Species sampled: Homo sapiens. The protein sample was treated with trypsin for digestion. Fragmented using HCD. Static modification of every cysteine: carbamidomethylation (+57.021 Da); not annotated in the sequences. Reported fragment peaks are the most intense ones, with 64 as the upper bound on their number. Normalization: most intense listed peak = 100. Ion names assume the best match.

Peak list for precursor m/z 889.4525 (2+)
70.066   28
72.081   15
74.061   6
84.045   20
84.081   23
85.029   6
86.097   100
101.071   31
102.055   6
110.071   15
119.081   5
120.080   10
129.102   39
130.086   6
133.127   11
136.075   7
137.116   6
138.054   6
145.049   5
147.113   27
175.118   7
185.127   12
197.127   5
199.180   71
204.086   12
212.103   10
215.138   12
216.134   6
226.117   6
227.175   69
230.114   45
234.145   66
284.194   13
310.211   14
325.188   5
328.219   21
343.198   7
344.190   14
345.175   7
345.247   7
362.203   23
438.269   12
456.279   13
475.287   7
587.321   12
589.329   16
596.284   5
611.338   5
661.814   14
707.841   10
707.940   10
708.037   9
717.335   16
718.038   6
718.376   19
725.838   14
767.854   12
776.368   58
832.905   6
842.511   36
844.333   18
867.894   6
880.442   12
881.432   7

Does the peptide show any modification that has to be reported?
No reportable modification.

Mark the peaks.
86.097 [Imm-L/I]; 199.180 [a2]; 227.175 [b2]; 234.145 [y2]; 776.368 [y13^2]; 230.114 [int TQ]; 129.102 [y1-H2O]; 101.071 [Imm-Q]; 147.113 [y1]; 362.203 [y3]; 84.081 [Imm-K-NH3]; 328.219 [b3]; 84.045 [Imm-E-H2O]; 718.376 [y6]; 589.329 [y5]; 717.335 [y12-NH3^2]; 310.211 [b3-H2O]; 661.814 [y11^2]; 344.190 [y3-H2O]; 725.838 [y12^2]; 456.279 [b4]; 438.269 [b4-H2O]; 215.138 [int LT]; 880.442 [parent-H2O^2]; 587.321 [b5]; 767.854 [y13-NH3^2]; 212.103 [int TQ-H2O]; 343.198 [int LTQ]; 475.287 [y4]; 345.175 [y3-NH3]; 102.055 [Imm-E]; 216.134 [y2-H2O]; 832.905 [y14^2]; 74.061 [Imm-T]; 130.086 [y1-NH3]; 197.127 [int LT-H2O]; 325.188 [int LTQ-H2O]

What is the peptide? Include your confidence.
LLTQMESEKENLQSK
Conf.: 0.99

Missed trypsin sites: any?
1, C-terminal to K9.

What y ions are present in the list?
y1, y2, y3, y4, y5, y6, y11, y12, y13 and y14.

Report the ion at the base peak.
m/z 86.097: Imm-L/I, the immonium ion of leucine or isoleucine.

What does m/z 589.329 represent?
The signal at m/z 589.329 is annotated y5: the last 5 residues (NLQSK), charge 1+.